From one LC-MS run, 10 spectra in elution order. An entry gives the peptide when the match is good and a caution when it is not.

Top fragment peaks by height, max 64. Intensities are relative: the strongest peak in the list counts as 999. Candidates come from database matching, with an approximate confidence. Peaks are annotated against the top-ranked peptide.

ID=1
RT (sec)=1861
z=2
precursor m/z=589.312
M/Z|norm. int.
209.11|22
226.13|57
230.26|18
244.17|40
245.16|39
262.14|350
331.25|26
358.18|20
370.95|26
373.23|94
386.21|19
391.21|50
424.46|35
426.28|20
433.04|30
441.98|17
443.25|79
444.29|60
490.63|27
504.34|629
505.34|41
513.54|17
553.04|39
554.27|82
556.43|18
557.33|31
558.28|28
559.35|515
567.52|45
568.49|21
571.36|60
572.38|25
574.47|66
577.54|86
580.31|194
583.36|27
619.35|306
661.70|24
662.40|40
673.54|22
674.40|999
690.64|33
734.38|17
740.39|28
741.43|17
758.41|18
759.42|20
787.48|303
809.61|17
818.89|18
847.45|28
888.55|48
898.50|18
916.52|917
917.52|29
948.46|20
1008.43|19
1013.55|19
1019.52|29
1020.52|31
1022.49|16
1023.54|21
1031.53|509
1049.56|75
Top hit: unidentified
Neutral mass: 1176.609 Da

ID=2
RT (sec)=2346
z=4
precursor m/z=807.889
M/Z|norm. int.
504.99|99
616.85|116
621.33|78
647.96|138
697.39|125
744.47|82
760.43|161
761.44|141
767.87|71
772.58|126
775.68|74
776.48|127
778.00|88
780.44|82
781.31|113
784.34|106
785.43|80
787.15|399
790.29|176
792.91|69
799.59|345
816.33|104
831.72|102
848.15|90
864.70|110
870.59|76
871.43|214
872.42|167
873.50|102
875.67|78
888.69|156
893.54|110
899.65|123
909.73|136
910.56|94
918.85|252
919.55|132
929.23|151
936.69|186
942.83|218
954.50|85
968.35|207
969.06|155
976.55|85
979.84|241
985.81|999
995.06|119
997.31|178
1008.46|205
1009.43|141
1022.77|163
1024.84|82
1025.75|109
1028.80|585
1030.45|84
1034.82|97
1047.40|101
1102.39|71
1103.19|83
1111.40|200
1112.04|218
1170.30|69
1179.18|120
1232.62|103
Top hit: no reliable match
Neutral mass: 3227.527 Da

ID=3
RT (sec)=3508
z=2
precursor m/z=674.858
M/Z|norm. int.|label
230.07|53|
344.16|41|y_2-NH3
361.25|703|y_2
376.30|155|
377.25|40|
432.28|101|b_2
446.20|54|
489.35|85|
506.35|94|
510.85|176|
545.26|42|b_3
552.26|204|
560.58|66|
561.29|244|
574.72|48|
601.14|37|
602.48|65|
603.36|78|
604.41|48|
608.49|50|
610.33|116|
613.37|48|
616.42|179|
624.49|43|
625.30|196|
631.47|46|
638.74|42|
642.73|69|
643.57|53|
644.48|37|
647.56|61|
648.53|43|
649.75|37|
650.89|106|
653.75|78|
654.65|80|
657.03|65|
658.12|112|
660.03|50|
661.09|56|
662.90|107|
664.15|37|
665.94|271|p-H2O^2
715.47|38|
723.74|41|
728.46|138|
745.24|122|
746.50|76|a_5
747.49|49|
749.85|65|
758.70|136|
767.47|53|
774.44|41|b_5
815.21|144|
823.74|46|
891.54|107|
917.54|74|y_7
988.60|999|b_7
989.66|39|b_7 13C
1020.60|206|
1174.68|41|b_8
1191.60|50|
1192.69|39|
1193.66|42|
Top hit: (tmt)-SDITQVDWR 50%
Neutral mass: 1347.701 Da

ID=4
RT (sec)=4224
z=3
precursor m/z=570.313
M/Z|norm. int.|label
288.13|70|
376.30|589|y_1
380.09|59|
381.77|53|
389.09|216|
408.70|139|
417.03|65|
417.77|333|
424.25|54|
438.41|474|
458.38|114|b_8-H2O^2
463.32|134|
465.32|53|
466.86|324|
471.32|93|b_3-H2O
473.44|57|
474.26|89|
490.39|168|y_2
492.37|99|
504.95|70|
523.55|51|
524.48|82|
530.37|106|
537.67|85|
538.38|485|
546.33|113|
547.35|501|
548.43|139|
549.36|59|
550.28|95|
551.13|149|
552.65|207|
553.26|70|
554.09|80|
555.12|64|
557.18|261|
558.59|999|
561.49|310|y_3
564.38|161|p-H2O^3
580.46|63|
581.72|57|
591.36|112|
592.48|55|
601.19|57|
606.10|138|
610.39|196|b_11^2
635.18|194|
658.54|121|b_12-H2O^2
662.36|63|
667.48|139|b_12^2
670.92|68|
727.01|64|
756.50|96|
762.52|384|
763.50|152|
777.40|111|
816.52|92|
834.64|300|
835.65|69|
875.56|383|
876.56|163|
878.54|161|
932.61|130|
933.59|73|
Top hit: (tmt)-TSAQAASSQSANK(tmt) 45% or (tmt)-GFLHTWAGM(ox)SK(tmt) 5%
Neutral mass: 1707.917 Da

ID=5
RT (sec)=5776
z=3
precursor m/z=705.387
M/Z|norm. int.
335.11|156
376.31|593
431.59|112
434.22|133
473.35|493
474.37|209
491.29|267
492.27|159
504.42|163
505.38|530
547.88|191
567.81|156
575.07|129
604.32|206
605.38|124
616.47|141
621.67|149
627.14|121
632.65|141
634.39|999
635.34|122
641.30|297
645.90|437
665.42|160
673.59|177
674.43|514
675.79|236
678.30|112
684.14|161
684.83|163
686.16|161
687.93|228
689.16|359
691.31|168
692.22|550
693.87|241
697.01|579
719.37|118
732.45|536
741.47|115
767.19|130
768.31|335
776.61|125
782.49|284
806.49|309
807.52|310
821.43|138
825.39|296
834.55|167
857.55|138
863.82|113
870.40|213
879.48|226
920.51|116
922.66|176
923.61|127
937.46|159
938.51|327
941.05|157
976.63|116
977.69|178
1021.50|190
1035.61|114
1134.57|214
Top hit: unassigned
Neutral mass: 2113.139 Da

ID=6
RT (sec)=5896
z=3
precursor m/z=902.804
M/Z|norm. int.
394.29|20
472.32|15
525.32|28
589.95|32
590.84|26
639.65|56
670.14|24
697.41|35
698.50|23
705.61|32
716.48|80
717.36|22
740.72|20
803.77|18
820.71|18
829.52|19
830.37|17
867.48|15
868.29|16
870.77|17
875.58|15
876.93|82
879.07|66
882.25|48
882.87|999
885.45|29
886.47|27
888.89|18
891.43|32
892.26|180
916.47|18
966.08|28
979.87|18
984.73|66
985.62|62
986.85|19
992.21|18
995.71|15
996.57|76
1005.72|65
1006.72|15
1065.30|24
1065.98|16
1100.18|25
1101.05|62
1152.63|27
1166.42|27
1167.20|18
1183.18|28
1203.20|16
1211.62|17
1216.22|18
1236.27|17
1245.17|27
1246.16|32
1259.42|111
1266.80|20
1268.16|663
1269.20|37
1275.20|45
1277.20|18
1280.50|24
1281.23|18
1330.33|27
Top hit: unassigned
Neutral mass: 2705.390 Da

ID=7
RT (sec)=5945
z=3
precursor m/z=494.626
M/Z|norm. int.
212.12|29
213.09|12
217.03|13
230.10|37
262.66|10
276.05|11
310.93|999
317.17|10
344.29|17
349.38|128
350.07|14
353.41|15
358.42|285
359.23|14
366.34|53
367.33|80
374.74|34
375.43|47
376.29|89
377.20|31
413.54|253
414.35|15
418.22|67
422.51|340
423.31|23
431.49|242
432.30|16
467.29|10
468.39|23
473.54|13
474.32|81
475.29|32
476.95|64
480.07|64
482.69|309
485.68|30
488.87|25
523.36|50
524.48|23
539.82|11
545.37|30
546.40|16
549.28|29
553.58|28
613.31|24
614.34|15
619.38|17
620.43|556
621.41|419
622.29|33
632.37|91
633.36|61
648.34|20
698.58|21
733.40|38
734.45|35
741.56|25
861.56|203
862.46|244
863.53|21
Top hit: not identified
Neutral mass: 1480.856 Da

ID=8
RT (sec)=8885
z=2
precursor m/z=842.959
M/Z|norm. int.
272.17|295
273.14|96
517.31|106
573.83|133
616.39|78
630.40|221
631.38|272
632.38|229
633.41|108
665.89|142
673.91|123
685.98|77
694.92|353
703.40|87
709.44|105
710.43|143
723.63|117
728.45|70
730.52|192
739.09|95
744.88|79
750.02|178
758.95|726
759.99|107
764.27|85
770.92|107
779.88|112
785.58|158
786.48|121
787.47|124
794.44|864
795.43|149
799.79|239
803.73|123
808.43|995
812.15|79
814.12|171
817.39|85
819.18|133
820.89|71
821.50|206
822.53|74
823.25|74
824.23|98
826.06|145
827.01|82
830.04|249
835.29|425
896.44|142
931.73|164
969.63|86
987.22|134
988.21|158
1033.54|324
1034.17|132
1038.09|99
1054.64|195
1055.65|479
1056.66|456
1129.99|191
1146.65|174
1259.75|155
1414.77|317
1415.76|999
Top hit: not identified
Neutral mass: 1683.903 Da

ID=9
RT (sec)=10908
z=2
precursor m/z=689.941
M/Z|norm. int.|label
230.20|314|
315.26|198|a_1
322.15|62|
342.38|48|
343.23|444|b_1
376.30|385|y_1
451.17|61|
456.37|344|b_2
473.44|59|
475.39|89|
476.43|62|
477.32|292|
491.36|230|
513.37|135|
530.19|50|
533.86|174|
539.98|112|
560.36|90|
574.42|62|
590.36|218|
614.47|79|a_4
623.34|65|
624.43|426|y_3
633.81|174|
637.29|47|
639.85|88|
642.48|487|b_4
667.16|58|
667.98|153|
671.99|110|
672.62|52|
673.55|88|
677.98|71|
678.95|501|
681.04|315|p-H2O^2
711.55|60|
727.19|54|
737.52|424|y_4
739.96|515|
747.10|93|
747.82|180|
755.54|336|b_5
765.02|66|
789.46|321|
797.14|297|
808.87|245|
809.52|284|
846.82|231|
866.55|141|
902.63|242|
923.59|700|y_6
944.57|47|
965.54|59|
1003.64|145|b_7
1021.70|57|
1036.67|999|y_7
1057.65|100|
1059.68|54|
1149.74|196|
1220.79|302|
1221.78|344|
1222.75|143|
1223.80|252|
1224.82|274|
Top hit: (tmt)-ILVSLTM(ox)K(tmt) 45%
Neutral mass: 1377.867 Da

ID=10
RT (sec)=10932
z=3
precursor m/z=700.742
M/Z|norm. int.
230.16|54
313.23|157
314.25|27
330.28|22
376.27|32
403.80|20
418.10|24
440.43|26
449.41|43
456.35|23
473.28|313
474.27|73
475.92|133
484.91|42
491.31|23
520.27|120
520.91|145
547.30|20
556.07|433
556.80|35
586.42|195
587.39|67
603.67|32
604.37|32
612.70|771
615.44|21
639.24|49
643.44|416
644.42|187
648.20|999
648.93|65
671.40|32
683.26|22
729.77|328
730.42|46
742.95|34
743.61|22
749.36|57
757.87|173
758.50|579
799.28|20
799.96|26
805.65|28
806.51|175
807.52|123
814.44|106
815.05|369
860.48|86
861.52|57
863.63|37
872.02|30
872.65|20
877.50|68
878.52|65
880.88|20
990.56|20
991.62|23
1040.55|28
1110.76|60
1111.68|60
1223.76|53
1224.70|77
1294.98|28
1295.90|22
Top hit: no peptide assigned
Neutral mass: 2099.204 Da

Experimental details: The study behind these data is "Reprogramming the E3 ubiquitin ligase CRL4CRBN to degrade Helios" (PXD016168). Organism(s): Homo sapiens. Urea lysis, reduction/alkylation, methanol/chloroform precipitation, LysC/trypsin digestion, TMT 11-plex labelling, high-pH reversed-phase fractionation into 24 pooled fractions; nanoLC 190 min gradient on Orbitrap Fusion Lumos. Sample details: run type: fraction series; strain: Jurkat; material: cells; health: T-cell acute lymphoblastic leukemia cell line; time: 4 hours; tmt channels: vehicle (DMSO) x3, ALV1 1 µM, ALV2 1 µM; fraction: 9. Enzymatic digestion was performed using trypsin. The instrument was Orbitrap Fusion Lumos, and the fragmentation method was CID. Expect fragment mass errors of up to 0.5 m/z.